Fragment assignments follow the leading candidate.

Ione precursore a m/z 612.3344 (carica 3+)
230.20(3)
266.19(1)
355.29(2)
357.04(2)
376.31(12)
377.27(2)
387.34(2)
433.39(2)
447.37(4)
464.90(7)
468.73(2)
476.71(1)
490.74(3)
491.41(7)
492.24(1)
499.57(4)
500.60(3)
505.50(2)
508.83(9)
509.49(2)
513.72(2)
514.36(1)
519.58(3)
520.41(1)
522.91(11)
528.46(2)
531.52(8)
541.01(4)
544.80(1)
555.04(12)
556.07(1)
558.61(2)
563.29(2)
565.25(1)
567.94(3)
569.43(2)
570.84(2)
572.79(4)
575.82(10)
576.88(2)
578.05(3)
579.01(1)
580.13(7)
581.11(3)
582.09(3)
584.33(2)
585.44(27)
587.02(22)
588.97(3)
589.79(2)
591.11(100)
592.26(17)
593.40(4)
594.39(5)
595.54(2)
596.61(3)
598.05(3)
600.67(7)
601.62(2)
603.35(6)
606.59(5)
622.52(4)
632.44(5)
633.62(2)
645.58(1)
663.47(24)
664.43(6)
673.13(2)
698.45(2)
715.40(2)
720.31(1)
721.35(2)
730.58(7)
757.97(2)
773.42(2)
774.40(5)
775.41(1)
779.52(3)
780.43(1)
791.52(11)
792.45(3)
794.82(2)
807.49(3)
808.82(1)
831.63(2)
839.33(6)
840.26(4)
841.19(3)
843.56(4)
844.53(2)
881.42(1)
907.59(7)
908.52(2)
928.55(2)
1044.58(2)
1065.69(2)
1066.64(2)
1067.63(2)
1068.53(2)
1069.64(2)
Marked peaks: y1 +K(+229.16) (376.31); y4 +ATD (663.47); y5 +Q (791.52); y6 +H (928.55); y6++ (464.90); b4 (632.44); b5 +M(+15.99) (779.52); b6 +Q (907.59); b7 +H (1044.58); b7++ (522.91); b8++ +Q (587.02); b9++ +A (622.52); b4 13C (633.62); y4 13C (664.43); b5 13C (780.43); y5 13C (792.45); b6 13C (908.52)
Hits:
1. (+229.16)-FAALM(+15.99)QHQATDK(+229.16), probability 0.99
Modified residues: a TMT 6/10/11-plex tag on the N-terminus, oxidation on M5 and a TMT 6/10/11-plex tag on K12
Precursor error: +0.0 ppm
Share of listed intensity explained: 24%
Protein: Lariat debranching enzyme (Dbr1, Q923B1)
Location: 231-242
Measured neutral mass: 1833.981 Da
Residues whose order the peaks leave open: F1-L4, T10-D11

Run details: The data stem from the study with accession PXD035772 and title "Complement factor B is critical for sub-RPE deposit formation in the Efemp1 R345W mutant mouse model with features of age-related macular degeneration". The specimen is from Mus musculus. Cleavage enzyme: trypsin. Tandem mass spectra were obtained on Orbitrap Fusion Lumos by means of CID fragmentation. Fragment masses are of low resolution, good to about 0.5 m/z.